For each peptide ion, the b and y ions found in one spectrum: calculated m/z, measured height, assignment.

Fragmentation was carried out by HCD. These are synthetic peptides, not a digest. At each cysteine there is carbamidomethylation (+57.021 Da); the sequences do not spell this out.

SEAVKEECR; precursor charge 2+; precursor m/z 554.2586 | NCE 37
175.119 100 y1
217.082 99 b2
258.145 22 b5^2
288.119 68 b3
335.150 32 y2
464.192 24 y3
593.235 49 y4
721.330 91 y5
820.398 36 y6
891.435 33 y7

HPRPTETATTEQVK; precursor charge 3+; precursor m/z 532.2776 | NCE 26
147.113 5 y1
196.114 1 b3^2
235.119 1 b2
246.181 3 y2
353.193 2 y6^2
359.685 4 b6^2
374.240 2 y3
388.711 1 y7^2
410.209 8 b7^2
439.235 1 y8^2
445.728 8 b8^2
496.251 4 b9^2
503.282 2 y4
546.775 2 b10^2
602.806 2 y11^2
604.330 6 y5
611.297 7 b11^2
675.326 14 b12^2
680.857 2 y12^2
705.378 9 y6
718.363 3 b6
724.860 5 b13^2
729.383 100 y13^2
776.415 5 y7
819.411 1 b7
877.463 3 y8
890.448 2 b8
1221.586 1 b11

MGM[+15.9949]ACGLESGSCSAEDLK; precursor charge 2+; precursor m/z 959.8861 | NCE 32
147.113 25 y1
189.069 18 b2
260.197 44 y2
336.105 78 b3
375.224 32 y3
407.142 37 b4
504.266 26 y4
567.172 12 b5
575.304 21 y5
624.194 10 b6
662.336 29 y6
737.278 17 b7
756.819 4 y14^2
792.337 4 y15^2
822.366 22 y7
866.320 12 b8
909.398 22 y8
966.420 58 y9
1010.374 3 b10
1053.452 100 y10
1182.494 84 y11
1295.578 24 y12
1352.600 73 y13
1512.630 41 y14
1583.668 25 y15

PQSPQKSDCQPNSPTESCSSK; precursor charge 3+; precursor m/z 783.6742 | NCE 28
226.119 76 b2
313.151 71 b3
538.262 21 b5
568.240 25 y5
578.756 31 b10^2
597.259 78 y11^2
727.820 23 b13^2
895.383 100 y8
906.380 18 y16^2
982.415 52 y9
1018.936 40 y18^2
1062.452 81 y19^2
1156.505 49 b10
1193.510 96 y11